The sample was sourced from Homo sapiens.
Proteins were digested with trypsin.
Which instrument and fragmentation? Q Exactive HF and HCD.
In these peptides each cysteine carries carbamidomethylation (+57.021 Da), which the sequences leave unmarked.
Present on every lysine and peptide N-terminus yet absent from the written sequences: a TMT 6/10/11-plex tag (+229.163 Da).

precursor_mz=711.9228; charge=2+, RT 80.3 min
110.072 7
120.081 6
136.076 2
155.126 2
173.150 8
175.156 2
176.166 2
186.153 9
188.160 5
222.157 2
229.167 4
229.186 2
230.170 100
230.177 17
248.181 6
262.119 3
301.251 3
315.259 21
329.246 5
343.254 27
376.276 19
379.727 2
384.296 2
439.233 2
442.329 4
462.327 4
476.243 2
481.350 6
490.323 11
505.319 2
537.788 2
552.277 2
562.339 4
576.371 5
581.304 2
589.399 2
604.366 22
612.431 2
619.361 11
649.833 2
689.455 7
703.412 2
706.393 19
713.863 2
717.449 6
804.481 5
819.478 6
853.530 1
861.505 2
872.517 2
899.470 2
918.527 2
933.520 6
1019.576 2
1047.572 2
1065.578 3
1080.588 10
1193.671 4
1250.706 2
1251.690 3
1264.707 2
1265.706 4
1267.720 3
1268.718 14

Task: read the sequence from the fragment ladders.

With m/z 711.9228 and charge 2+, the precursor has a neutral mass of 1421.831 Da.

y series, read from the C-terminus, starting from water plus a proton (19.018):
y1 376.276: +357.258 = K(+229.16)
y2 505.319: +129.043 = E
y3 562.339: +57.020 = G
y4 619.361: +57.022 = G
y5 706.393: +87.032 = S
y6 819.478: +113.085 = L/I
y7 933.520: +114.042 = N
y8 1080.588: +147.068 = F
Taking the last y ion from MH+ leaves 342.25 = L/I with the terminal +229.16

Beginning at a proton (1.007), read the b ions from the N-terminus:
b1 343.254: +342.247 = L/I with the terminal +229.16
b2 490.323: +147.069 = F
b3 604.366: +114.043 = N
b4 717.449: +113.083 = L/I
b5 804.481: +87.032 = S
b6 861.505: +57.024 = G
b7 918.527: +57.022 = G
b8 1047.572: +129.045 = E
End of the b ladder to MH+ - H2O: 357.26 = K(+229.16)

The matching sequence is IFNLSGGEK, which has a calculated mass of 1421.828 Da. The mass differences alone cannot distinguish L from I.

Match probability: 99%
Annotated peaks: 120.081 F immonium | 230.170 cleaved tag | 262.119 int FN | 315.259 a1 | 343.254 b1 | 376.276 y1 | 462.327 a2 | 490.323 b2 | 505.319 y2 | 562.339 y3 | 576.371 a3 | 604.366 b3 | 619.361 y4 | 689.455 a4 | 703.412 prec-NH3 2+ | 706.393 y5 | 717.449 b4 | 804.481 b5 | 819.478 y6 | 861.505 b6 | 918.527 b7 | 933.520 y7 | 1019.576 a8 | 1047.572 b8 | 1080.588 y8